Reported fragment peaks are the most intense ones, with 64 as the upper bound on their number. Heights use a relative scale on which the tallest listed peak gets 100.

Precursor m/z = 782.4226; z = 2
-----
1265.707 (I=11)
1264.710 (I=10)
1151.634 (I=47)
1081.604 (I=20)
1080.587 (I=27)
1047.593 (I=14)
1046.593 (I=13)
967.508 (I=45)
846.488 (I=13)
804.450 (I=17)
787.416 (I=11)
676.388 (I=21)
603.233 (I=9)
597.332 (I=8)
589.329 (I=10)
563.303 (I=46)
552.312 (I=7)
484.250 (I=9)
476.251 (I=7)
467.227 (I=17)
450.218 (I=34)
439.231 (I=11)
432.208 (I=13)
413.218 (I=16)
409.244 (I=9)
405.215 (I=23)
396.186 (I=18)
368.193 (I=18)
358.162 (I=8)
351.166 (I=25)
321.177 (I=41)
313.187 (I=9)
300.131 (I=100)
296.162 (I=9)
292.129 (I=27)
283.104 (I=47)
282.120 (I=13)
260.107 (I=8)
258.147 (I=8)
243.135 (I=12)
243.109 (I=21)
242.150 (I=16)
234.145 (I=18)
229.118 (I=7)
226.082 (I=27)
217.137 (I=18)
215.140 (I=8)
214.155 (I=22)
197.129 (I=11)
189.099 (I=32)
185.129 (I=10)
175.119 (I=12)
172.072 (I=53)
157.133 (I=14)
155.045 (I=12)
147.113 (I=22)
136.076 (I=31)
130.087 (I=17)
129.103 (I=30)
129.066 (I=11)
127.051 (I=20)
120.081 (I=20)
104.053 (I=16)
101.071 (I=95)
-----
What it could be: {"GNQLALYQILESSK": "99%"}
Molecular formula: C69H114N18O23 | Precursor mass error: +0.1 ppm | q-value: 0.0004 | Taxon: Salmo salar | Precursor neutral mass: 1562.831 Da
Assigned peaks: [(300.131, "b(3)"), (101.071, "imm(Q)"), (172.072, "b(2)"), (283.104, "b(3)-NH3"), (1151.634, "y(10)"), (563.303, "y(5)"), (967.508, "y(8)"), (321.177, "y(3)"), (450.218, "y(4)"), (136.076, "imm(Y)"), (129.103, "y(1)-H2O"), (1080.587, "y(9)"), (292.129, "internal-YQ"), (405.215, "internal-LYQ"), (214.155, "internal-QL-CO"), (147.113, "y(1)"), (676.388, "y(6)"), (243.109, "internal-NQ"), (396.186, "b(4)-NH3"), (234.145, "y(2)"), (467.227, "b(5)-NH3"), (130.087, "y(1)-NH3"), (804.450, "y(7)"), (242.150, "internal-QL"), (413.218, "b(4)"), (157.133, "internal-LA-CO"), (432.208, "y(4)-H2O"), (282.120, "b(3)-H2O"), (243.135, "internal-LE"), (155.045, "b(2)-NH3"), (1265.707, "y(11) isotope"), (787.416, "y(7)-NH3"), (1264.710, "y(11)"), (185.129, "internal-LA"), (313.187, "internal-QLA"), (484.250, "b(5)"), (215.140, "internal-LE-CO"), (597.332, "b(6)"), (476.251, "internal-ALYQ")]

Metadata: Sample: Salmo salar. Experimental condition: material: blood serum. Cleaved with trypsin. Spectra were acquired by HCD fragmentation; the instrument was Q Exactive.